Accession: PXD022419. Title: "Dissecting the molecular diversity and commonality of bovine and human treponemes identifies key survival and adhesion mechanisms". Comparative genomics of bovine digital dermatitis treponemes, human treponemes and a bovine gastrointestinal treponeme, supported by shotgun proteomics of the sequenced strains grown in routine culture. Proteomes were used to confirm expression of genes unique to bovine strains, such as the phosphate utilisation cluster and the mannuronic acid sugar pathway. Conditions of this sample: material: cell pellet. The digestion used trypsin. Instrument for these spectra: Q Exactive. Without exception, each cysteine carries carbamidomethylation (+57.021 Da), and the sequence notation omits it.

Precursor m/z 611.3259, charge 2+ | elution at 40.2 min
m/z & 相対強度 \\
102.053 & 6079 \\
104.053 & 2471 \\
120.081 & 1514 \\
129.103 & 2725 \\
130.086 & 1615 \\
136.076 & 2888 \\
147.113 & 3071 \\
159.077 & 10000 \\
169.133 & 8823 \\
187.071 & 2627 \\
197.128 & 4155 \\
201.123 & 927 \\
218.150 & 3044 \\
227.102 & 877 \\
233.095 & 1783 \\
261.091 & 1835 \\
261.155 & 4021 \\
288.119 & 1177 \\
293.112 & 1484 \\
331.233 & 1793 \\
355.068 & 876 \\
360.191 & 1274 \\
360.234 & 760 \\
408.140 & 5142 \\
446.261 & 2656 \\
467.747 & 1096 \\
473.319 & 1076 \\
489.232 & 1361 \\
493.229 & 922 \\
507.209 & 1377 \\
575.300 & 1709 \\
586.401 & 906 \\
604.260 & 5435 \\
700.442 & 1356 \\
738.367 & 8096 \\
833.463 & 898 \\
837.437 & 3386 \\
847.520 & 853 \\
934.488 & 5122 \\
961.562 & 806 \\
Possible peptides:
#1 MENFNLIGRK | high, 99%
Molecular formula: C53H88N16O15S | Calculated monoisotopic mass: 1220.6336 Da | Matched intensity: 19% | Backbone bonds with an ion: 7 of 9 | Protein: Alkyl hydroperoxide reductase C (ahpC, A0A0B7GXQ1) | Position in protein: 1-10 | Precursor neutral mass: 1220.637 Da | Order not fixed by the main ion series: M1-E2, G8-R9
Peak identities: y1 = 147.113; y1-H2O = 129.103; imm M = 104.053; b2 = 261.091; a2 = 233.095; y1-NH3 = 130.086; imm F = 120.081; y6 = 700.442; y4 = 473.319; y5 = 586.401; y7 = 847.520; y8 = 961.562; y3 = 360.234
Probable second peptide in the scan: TGEPVYEDIAK, 2+, precursor 611.30. Ions: b2 = 159.077; y2 = 218.150; b3 = 288.119; y3 = 331.233; y4 = 446.261; y5 = 575.300; y6 = 738.367; y7 = 837.437; y8 = 934.488